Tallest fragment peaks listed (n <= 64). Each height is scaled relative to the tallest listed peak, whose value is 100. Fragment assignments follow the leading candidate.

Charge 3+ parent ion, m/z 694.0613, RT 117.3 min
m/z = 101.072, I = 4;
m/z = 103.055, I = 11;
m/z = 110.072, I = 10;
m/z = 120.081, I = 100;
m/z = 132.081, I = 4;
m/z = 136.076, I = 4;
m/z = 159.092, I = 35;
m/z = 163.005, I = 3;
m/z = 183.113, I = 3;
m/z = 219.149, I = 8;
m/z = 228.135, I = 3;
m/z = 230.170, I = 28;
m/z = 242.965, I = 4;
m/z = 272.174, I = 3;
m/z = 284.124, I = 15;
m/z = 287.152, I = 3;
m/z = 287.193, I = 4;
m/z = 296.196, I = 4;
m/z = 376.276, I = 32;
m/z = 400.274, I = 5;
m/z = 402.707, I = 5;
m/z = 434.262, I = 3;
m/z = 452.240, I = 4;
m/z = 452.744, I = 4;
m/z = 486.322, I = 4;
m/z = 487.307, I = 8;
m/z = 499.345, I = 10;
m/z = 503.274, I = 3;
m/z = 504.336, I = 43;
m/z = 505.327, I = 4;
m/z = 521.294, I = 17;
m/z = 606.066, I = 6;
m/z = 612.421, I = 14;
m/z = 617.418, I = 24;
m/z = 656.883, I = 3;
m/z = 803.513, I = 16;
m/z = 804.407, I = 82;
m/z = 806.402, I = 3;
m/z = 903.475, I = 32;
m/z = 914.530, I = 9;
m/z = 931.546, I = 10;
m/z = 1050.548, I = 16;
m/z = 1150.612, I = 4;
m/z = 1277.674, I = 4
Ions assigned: 376.276 [y1], 504.336 [y2], 617.418 [y3], 287.193 [b1], 434.262 [b2], 521.294 [b3], 804.407 [b6], 903.475 [b7], 1050.548 [b8], 1277.674 [b10], 486.322 [y2-H2O], 487.307 [y2-NH3], 914.530 [y5-NH3], 228.135 [internal VQ], 284.124 [internal PAD], 101.072 [imm Q], 120.081 [imm F], 159.092 [imm W], 230.170 [cleaved tag]
What it could be:
#1 [TMT6plex]-GFSPADVFVQWLQK[TMT6plex] 99%
Calculated mass: 2079.1559 Da; Bond coverage: 10 of 13; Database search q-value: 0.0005; Organism: Felis catus; Neutral mass: 2079.162 Da; Residues the ladder does not order: P4-D6, V9-Q10

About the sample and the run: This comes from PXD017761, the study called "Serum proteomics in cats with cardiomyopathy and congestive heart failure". The origin of the sample is Felis catus. Sample conditions: material: serum. The digest was prepared with trypsin. MS used: Q Exactive.